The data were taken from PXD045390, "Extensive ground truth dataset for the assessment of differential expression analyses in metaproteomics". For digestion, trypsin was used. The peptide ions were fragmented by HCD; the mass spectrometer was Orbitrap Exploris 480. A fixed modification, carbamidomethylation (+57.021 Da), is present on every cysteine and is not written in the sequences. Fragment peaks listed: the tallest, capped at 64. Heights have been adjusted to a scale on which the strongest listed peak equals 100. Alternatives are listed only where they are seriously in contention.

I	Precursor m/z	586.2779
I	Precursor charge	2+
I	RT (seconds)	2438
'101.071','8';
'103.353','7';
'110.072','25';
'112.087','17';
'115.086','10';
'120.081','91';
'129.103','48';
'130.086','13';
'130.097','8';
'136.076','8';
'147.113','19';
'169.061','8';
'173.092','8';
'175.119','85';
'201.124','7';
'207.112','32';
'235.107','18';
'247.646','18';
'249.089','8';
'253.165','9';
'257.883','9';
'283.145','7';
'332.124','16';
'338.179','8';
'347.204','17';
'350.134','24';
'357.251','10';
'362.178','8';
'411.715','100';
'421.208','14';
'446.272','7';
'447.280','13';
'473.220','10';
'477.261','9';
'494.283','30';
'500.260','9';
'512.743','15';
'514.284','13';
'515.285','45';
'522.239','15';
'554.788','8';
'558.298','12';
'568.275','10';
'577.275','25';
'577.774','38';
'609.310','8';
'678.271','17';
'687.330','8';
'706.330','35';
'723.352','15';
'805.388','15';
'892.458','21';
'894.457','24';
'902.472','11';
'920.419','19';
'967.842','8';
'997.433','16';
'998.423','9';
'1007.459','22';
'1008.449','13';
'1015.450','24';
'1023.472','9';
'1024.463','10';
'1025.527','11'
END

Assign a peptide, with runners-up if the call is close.
FSDVNDYRR
Estimated probability: 99%

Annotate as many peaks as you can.
175.119 y(1)
494.283 y(3)
609.310 y(4)
723.352 y(5)
362.178 y(5)^2+
411.715 y(6)^2+
512.743 y(8)^2+
235.107 b(2)
350.134 b(3)
678.271 b(6)
997.433 b(8)
477.261 y(3)-17
706.330 y(5)-17
805.388 y(6)-17
920.419 y(7)-17
1007.459 y(8)-17
332.124 b(3)-18
207.112 a(2)
577.275 precursor-18^2+
112.087 imm(R-17)
120.081 imm(F)
136.076 imm(Y)

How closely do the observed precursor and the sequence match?
The m/z should be 586.2782 in theory, so the error is -0.5 ppm.